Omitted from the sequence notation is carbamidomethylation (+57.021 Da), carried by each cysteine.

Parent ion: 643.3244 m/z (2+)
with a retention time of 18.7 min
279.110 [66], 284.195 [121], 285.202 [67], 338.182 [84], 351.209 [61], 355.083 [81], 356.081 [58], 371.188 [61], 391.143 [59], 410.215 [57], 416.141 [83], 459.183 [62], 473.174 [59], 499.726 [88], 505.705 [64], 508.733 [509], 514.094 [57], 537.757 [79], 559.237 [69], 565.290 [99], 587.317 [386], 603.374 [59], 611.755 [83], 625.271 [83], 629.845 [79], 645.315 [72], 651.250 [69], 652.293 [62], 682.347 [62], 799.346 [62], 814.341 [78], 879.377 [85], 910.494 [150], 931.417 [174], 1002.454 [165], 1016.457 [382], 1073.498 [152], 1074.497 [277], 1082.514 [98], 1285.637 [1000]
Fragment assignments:
587.317: y(5)+
931.417: y(8)+ +DDN
1002.454: y(9)+ +A
1073.498: y(10)+ +A
284.195: b(3)+ +VLA
1285.637: precursor+
Best candidate: VLAADDNPTNQK
Conf.: good, 90%
Could also be: none
Mods: none; Chemical formula: C53H88N16O21; Monoisotopic mass: 1284.6310 Da; Precursor error: +2.5 ppm; Share of listed intensity explained: 37%; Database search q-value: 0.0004; Taxon: Caulobacter vibrioides; Neutral mass: 1284.634 Da

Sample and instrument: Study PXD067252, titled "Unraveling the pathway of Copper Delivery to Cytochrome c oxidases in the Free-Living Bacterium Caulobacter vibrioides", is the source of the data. The sample material stems from Caulobacter vibrioides NA1000. Proteins were subjected to digestion with trypsin. The mass spectrometer was timsTOF Pro.